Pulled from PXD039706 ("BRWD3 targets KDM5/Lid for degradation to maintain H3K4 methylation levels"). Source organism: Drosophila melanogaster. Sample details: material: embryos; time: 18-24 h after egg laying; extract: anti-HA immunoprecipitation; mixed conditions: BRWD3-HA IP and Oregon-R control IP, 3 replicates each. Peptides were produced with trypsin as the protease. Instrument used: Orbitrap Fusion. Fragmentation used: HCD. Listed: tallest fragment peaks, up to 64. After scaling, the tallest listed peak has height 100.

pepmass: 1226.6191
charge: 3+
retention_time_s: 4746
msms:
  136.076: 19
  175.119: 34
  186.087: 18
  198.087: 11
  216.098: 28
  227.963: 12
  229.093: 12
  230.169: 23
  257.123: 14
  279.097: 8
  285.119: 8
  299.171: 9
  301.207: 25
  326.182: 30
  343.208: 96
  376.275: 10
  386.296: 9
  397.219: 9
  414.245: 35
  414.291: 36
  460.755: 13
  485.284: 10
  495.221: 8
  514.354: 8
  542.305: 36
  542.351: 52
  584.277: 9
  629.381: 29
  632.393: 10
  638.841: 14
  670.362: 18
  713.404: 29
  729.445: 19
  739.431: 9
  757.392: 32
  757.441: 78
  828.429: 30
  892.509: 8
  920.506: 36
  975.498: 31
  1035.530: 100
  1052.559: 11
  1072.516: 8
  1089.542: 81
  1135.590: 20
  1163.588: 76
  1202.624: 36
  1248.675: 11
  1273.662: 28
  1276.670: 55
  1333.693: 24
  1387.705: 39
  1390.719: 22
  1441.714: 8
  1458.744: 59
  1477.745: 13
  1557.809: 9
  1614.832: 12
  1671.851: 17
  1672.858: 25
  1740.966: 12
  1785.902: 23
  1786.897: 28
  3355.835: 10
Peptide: [+229.1629]-AIQSQYDQLGGSSQSINGGVANAINFASQGAAPAR
Estimated confidence: very strong, 99%
Monoisotopic mass: 3676.8397 Da
Measured neutral mass: 3676.835 Da
Ions assigned:
ion	m/z
b7	1035.530
y3	343.208
y11	1089.542
b5	757.441
b8	1163.588
y15	1458.744
b9	1276.670
b3	542.351
y14	1387.705
y12	1202.624
b2	414.291
b6	920.506
y6	542.305
y4	414.245
y1	175.119
y8	757.392
y10	975.498
y9	828.429
y3-NH3	326.182
b4	629.381
y13	1273.662
y19 13C	1786.897
int(QS)	216.098
b1	301.207
y18 13C	1672.858
b10	1333.693
y19	1785.902
tag ion	230.169
b11	1390.719
a8	1135.590
imm. Y	136.076
a5	729.445
int(AN)	186.087
y7	670.362
y18	1671.851
int(ANA)	257.123
b12	1477.745
int(NGG)	229.093
y17	1614.832
a9	1248.675
int(QS-H2O)	198.087
y5	485.284
b5-H2O	739.431
y16	1557.809
a2	386.296
y4-NH3	397.219
int(QLG)	299.171
y15-NH3	1441.714
y11-NH3	1072.516
int(YD)	279.097
a6	892.509
a3	514.354